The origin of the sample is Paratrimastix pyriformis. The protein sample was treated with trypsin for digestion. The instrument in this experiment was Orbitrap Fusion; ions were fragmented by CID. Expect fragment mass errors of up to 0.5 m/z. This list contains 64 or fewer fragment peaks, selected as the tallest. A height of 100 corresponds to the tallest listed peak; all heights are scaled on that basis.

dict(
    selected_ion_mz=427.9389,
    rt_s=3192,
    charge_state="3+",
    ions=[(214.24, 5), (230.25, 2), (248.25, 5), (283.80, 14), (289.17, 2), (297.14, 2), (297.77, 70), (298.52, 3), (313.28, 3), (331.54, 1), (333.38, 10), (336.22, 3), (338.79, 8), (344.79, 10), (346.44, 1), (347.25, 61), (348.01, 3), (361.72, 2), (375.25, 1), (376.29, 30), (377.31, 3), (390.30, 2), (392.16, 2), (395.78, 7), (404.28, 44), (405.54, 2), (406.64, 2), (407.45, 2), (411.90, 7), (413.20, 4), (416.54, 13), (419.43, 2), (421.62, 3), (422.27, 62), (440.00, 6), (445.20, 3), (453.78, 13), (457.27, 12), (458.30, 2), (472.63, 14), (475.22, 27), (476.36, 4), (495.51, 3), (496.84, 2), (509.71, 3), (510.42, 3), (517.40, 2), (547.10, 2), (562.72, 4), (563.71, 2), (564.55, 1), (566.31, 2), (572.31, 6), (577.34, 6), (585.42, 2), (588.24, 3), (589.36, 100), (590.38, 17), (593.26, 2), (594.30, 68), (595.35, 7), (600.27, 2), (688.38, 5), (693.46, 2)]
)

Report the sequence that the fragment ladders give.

In neutral form, the 3+ precursor at m/z 427.9389 has a mass of 1280.795 Da.

Starting from water plus a proton (19.018), the y series reads from the C-terminus:
y1 376.29: +357.27 = K(+229.16)
y2 475.22: +98.93 = V
y3 589.36: +114.14 = N
y4 688.38: +99.02 = V
Intact peptide (MH+) less the final y ion: 593.42 = an unresolved gap

b series, reading in from the N-terminus, initial value a proton (1.007):
b2 457.27: +456.26 = a gap that may be A + R, or L/I + N, or Q + V, after taking off the terminal +229.16 (this step gives no order)
b3 594.30: +137.03 = H

The steps fix {456.26}HVNVK[TMT6plex], where a mass stands for residues that they leave open.

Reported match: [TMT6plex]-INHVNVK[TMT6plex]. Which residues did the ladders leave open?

Gap 456.26 -> [TMT6plex]-IN (456.290)
Its calculated mass is 1280.797 Da, and the precursor gives 1280.795.

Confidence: very high, 98%
Fragment ions:
mz,ion
376.29,y1+
475.22,y2+
589.36,y3+
688.38,y4+
344.79,y4++
413.20,y5++
457.27,b2+
594.30,b3+
297.77,b3++
347.25,b4++
404.28,b5++
453.78,b6++
572.31,y3-NH3+
577.34,b3-NH3+
566.31,a3+
422.27,precursor-H2O+++
377.31,y1+ isotope
458.30,b2+ isotope
476.36,y2+ isotope
590.38,y3+ isotope
595.35,b3+ isotope